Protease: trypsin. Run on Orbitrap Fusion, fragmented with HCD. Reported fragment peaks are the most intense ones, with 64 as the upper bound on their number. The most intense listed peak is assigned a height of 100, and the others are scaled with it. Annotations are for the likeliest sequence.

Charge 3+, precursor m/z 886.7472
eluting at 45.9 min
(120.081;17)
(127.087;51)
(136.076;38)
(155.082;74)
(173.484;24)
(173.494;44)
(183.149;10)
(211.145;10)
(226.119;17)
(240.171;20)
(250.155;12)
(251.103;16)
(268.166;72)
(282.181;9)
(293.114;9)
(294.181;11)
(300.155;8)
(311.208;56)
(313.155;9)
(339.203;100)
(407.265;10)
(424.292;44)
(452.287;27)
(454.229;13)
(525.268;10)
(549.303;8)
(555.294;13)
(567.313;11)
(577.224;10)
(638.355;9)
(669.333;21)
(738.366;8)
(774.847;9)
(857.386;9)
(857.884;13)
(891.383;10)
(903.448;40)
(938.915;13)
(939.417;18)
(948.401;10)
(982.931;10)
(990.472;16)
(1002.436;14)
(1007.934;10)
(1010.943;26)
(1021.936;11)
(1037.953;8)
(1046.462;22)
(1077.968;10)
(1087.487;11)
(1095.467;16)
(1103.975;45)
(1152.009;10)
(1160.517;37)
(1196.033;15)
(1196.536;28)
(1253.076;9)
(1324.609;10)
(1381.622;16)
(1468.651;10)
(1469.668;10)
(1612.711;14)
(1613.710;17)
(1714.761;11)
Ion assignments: 313.155 -> y2 +FF, 555.294 -> y4 +KN, 669.333 -> y5 +N, 903.448 -> y7 +PH, 990.472 -> y8 +S, 1324.609 -> y11 +GYN, 1381.622 -> y12 +G, 1468.651 -> y13 +S, 1612.711 -> y15 +GS, 857.386 -> y16^2 +T, 938.915 -> y17^2 +Y, 1010.943 -> y19^2 +GS, 1046.462 -> y20^2 +A, 1103.975 -> y21^2 +D, 1160.517 -> y22^2 +I, 1196.033 -> y23^2 +A, 155.082 -> b2 +GP, 268.166 -> b3 +L, 339.203 -> b4 +A, 452.287 -> b5 +I, 567.313 -> b6 +D, 638.355 -> b7 +A, 1087.487 -> y9-NH3, 1002.436 -> y19-NH3^2, 1037.953 -> y20-NH3^2, 1095.467 -> y21-NH3^2, 1152.009 -> y22-NH3^2, 250.155 -> b3-H2O, 549.303 -> b6-H2O, 127.087 -> a2, 240.171 -> a3, 311.208 -> a4, 424.292 -> a5, 183.149 -> internal PL-CO, 211.145 -> internal PL, 251.103 -> internal SY, 282.181 -> internal PLA, 300.155 -> internal AID, 738.366 -> internal PHNKNF, 120.081 -> imm(F), 136.076 -> imm(Y), 857.884 -> y16^2 M+1, 939.417 -> y17^2 M+1, 1196.536 -> y23^2 M+1, 1613.710 -> y15 M+1
Shortlist:
1. GPLAIDAGSYTGSSGGYNSPHNKNFF (99%)
PTMs: none
Error: +1.9 ppm
Matched intensity: 81%
Backbone bonds with an ion: 17 of 25
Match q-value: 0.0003
Observed mass: 2657.220 Da
Cleavage: one end was not made by the enzyme
Residues the ladder does not order: G1-P2, G8-S9, G12-S13, G16-N18, P20-H21, K23-N24